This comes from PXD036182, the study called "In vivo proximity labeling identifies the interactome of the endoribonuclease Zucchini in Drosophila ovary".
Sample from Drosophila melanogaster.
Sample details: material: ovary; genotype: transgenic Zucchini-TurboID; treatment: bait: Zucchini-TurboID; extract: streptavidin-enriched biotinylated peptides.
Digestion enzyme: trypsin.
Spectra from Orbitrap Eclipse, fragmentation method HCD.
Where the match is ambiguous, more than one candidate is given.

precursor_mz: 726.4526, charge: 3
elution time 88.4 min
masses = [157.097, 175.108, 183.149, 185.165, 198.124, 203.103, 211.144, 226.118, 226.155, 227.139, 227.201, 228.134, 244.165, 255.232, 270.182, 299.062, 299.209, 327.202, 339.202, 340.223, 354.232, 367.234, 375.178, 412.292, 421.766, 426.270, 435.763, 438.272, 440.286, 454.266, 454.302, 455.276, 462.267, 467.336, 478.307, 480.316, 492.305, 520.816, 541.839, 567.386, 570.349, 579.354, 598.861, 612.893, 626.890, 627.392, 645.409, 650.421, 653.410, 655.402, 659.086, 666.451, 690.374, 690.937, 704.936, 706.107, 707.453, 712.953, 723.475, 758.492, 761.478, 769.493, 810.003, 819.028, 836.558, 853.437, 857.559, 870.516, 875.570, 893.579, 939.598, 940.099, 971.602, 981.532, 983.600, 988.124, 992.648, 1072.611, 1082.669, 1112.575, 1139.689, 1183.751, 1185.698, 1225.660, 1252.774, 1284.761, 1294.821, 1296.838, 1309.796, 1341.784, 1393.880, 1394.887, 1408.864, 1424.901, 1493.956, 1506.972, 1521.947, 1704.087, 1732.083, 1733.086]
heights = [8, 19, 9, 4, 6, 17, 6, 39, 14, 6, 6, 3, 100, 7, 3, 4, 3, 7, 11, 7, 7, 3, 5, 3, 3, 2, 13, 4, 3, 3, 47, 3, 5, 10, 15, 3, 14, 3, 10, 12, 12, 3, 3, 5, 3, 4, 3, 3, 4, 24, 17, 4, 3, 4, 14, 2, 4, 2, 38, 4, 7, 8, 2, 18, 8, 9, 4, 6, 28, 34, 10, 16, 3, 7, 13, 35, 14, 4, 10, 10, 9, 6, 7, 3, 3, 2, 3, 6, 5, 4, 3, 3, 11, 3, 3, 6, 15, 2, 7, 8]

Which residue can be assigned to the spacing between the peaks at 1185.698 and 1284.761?
The difference is 99.063, which corresponds to valine (V), residue mass 99.068.

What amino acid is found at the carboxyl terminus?
Lysine (K).

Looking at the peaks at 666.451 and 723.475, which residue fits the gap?
The observed gap, 57.024, agrees with the residue mass of glycine (G), 57.021.

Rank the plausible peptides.
TTPQIVLRYLVGLGVIPIPK (0.99)

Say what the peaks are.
{"int VG": 157.097, "a2": 175.108, "int IP-28": 183.149, "int PQ-28": 198.124, "b2": 203.103, "int IP": 211.144, "int PQ": 226.118, "y2-18": 226.155, "y2-17": 227.139, "int GLG": 228.134, "y2": 244.165, "int LVG": 270.182, "int VGLG": 327.202, "int PQI": 339.202, "y3-17": 340.223, "int GVIP": 367.234, "int PQIV": 438.272, "y4": 454.302, "b8^2+": 455.276, "y5": 567.386, "y18^3+": 659.086, "y6": 666.451, "int PQIVLR": 707.453, "y13^2+": 712.953, "y7": 723.475, "y14^2+": 769.493, "y15^2+": 819.028, "y8": 836.558, "y16^2+": 875.570, "y9": 893.579, "y17^2+": 939.598, "y17^2+ isotope": 940.099, "y18^2+": 988.124, "y10": 992.648, "b9": 1072.611, "b10": 1185.698, "b11": 1284.761, "b12": 1341.784, "y13": 1424.901}